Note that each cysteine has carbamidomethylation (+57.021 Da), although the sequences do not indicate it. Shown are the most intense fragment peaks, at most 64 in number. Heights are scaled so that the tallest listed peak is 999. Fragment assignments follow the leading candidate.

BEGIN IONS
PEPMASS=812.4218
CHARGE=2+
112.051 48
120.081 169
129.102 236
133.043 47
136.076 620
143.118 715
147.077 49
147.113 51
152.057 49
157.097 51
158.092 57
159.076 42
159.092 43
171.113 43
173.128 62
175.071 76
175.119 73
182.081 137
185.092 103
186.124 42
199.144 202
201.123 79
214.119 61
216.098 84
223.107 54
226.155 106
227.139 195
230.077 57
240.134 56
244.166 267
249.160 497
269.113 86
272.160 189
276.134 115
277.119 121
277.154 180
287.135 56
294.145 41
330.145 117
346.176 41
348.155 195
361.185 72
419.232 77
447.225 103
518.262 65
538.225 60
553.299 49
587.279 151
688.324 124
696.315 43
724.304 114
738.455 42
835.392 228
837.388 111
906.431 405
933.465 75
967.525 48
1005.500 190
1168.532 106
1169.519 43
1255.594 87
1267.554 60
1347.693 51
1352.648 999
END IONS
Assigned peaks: {"imm(F)": 120.081, "imm(Y)": 136.076, "a2": 249.160, "int LSA": 272.160, "y2-H2O": 276.134, "y2-NH3": 277.119, "b2": 277.154, "int SAQ": 287.135, "y2": 294.145, "b3-H2O": 346.176, "int PLLND": 553.299, "y8": 933.465, "y12": 1347.693}
Top hit: YLSAQKPLLNDSQF
Conf.: weak
Next best: none in contention
Measured neutral mass: 1622.829 Da

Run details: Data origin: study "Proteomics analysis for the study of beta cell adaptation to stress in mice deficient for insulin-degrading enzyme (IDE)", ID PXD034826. The sample was prepared from Mus musculus. The digesting enzyme was trypsin. For these measurements the instrument was timsTOF. The peak lists were processed by MaxQuant, which moves fragments of known charge to their 1+ m/z.